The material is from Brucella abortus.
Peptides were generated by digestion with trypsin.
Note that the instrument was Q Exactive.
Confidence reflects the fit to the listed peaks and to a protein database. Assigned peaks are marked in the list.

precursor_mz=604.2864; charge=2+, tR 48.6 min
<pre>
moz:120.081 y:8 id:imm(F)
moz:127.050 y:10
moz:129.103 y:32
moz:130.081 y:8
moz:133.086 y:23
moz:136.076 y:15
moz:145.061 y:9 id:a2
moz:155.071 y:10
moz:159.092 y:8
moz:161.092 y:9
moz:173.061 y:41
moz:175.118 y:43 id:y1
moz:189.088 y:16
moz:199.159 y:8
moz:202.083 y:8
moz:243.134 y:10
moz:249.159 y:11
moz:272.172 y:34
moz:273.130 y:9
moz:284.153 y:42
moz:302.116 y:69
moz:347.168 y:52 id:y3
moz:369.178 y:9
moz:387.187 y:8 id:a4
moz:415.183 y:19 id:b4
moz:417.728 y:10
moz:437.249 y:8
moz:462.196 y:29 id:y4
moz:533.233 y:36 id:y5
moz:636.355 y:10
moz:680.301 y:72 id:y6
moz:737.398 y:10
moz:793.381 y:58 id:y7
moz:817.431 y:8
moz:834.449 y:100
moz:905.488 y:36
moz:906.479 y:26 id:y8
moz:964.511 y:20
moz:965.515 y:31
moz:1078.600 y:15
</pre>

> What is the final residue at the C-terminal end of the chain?
It is arginine (R).

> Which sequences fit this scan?
- GDELLFAN[+0.9840]GDR [99%]

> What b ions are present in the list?
b4.